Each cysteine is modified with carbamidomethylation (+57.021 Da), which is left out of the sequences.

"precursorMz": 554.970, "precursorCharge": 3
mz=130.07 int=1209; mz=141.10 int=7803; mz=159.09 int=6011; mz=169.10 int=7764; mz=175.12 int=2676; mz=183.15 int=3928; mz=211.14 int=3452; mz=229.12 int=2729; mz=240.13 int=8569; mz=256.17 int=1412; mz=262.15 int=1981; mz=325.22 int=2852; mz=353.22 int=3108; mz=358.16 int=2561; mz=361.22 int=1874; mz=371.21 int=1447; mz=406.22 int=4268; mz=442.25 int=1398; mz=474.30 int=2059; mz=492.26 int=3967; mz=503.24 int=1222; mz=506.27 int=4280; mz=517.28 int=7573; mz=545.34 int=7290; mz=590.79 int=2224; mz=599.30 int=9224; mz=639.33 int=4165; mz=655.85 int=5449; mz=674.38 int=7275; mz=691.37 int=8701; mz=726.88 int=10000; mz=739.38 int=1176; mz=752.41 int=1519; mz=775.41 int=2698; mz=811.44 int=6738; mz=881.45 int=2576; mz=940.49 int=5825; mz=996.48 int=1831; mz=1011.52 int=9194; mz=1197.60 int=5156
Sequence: LPAALWAEHEALVSR
Probability: 0.99
Modified residues: none
Formula: C76H119N21O21
Backbone bonds with an ion: 14 of 14
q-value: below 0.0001
Measured neutral mass: 1661.888 Da
Order taken from the database: none
Peak assignments: 175.12 -> y1, 262.15 -> y2, 361.22 -> y3, 474.30 -> y4, 545.34 -> y5, 674.38 -> y6, 811.44 -> y7, 406.22 -> y7²⁺, 940.49 -> y8, 1011.52 -> y9, 506.27 -> y9²⁺, 1197.60 -> y10, 599.30 -> y10²⁺, 655.85 -> y11²⁺, 691.37 -> y12²⁺, 726.88 -> y13²⁺, 775.41 -> y14²⁺, 517.28 -> y14³⁺, 211.14 -> b2, 353.22 -> b4, 590.79 -> y10-NH3²⁺, 183.15 -> a2, 325.22 -> a4, 141.10 -> internal PA-CO, 169.10 -> internal PA, 240.13 -> internal PAA, 256.17 -> internal AAL, 371.21 -> internal ALW, 442.25 -> internal AALW, 159.09 -> imm W

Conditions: The sample was obtained from Frankia alni ACN14a. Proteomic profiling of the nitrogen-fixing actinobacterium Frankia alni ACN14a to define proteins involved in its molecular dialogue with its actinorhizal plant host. Recorded for this sample: strain: ACN14a. Proteins were proteolysed with trypsin. Instrument: Q Exactive.